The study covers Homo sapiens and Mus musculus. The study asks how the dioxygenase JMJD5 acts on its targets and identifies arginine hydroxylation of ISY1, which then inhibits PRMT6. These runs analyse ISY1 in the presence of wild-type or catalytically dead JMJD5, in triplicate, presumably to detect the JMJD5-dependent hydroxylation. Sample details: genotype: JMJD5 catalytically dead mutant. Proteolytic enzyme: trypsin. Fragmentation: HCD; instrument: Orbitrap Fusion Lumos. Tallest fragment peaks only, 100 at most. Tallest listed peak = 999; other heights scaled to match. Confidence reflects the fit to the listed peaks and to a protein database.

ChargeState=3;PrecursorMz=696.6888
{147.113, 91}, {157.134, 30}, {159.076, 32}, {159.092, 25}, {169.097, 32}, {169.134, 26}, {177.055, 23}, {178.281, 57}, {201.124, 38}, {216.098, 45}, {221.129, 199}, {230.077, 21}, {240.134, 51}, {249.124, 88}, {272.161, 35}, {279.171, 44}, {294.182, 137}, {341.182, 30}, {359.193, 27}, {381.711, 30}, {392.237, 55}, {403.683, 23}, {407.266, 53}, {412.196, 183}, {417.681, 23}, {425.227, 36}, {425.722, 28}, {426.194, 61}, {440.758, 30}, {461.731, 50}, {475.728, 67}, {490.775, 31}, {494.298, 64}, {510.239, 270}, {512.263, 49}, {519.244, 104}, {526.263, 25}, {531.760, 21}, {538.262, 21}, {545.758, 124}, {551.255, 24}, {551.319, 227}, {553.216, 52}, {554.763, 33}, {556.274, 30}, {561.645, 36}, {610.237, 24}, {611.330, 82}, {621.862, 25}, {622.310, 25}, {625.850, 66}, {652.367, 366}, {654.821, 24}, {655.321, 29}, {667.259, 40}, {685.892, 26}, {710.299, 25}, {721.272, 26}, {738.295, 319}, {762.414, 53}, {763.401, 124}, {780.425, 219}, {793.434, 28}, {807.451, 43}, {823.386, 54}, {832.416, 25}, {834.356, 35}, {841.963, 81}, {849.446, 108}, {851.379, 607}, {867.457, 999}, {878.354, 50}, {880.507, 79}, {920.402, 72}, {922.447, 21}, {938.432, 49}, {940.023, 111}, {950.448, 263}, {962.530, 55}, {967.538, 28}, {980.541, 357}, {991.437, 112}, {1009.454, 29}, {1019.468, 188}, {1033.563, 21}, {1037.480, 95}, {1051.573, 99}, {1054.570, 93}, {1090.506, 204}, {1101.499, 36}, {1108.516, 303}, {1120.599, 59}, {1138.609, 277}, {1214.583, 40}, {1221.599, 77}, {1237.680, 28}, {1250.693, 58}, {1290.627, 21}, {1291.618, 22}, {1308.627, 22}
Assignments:
- 147.113: y1
- 159.076: internal-SA
- 159.092: Imm-W
- 201.124: internal-LS
- 216.098: internal-SQ
- 230.077: b2
- 272.161: internal-SAL
- 294.182: y2
- 359.193: internal-SALS
- 381.711: y7-H2O++
- 407.266: y3
- 417.681: b8-NH3++
- 425.227: y8-H2O++
- 425.722: y8-NH3++
- 426.194: b8++
- 475.728: b9++
- 490.775: y9++
- 494.298: y4
- 510.239: b10-H2O++
- 519.244: b10++
- 545.758: b11-H2O++
- 551.319: y5
- 553.216: b4
- 554.763: b11++
- 610.237: b5
- 652.367: y6
- 654.821: b13++
- 655.321: b13++ 13C
- 667.259: b6
- 710.299: a7
- 721.272: b7-NH3
- 738.295: b7
- 762.414: y7-H2O
- 763.401: y7-NH3
- 780.425: y7
- 823.386: a8
- 834.356: b8-NH3
- 849.446: y8-H2O
- 851.379: b8
- 867.457: y8
- 922.447: a9
- 950.448: b9
- 962.530: y9-H2O
- 980.541: y9
- 1019.468: b10-H2O
- 1033.563: y10-H2O
- 1037.480: b10
- 1051.573: y10
- 1090.506: b11-H2O
- 1108.516: b11
- 1120.599: y11-H2O
- 1138.609: y11
- 1221.599: b12
- 1237.680: y12
- 1290.627: b13-H2O
- 1291.618: b13-NH3
- 1308.627: b13
Proposed sequence: NDWHGGAIVSALSQTGSLFK
Reliability: 99%
Alternative assignments: n/a
Modified residues: none
Bonds covered: 17 of 19
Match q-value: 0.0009
Source protein: Small ribosomal subunit protein mS29 (DAP3, P51398)
Location: 299-318
Precursor neutral mass: 2087.045 Da
Stretches of unproven order: N1-D2, W3-H4